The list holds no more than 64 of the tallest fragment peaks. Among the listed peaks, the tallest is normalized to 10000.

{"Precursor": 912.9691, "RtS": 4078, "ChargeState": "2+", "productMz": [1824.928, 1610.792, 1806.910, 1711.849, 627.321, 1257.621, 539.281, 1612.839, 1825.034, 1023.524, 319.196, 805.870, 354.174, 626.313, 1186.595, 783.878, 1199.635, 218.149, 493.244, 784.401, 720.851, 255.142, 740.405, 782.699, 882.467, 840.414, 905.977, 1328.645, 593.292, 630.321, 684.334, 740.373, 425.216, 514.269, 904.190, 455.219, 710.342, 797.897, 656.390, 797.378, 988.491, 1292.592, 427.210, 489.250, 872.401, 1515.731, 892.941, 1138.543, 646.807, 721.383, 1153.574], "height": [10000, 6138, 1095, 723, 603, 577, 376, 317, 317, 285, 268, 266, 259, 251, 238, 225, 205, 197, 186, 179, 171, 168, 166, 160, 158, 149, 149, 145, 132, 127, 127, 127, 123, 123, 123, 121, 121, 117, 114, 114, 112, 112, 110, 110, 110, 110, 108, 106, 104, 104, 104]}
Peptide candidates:
  LTPGQAAYHFISGYTAK 99%
Modifications: none; Elemental formula: C85H125N21O24; Calculated mass: 1823.9206 Da; Precursor error: +1.7 ppm; Cleavages seen: 9 of 16
Fragment annotation: y2 (218.149); y3 (319.196); int. PGQA (354.174); int. PGQAA (425.216); y5 (539.281); y6 (626.313); y7-H2O (721.383); b8-H2O (784.401); y9 (1023.524); y10 (1186.595); y11 (1257.621); y15 (1610.792); y16 (1711.849); prec (1824.928)

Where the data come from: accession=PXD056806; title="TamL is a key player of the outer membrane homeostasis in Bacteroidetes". Sample: Flavobacterium johnsoniae. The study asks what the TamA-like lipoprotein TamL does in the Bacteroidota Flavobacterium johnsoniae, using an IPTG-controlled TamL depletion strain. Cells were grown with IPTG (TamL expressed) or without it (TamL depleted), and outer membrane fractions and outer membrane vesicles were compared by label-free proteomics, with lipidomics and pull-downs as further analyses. Sample details: medium: CYE medium. Proteolysis was carried out with trypsin. Acquisition was done on timsTOF Pro.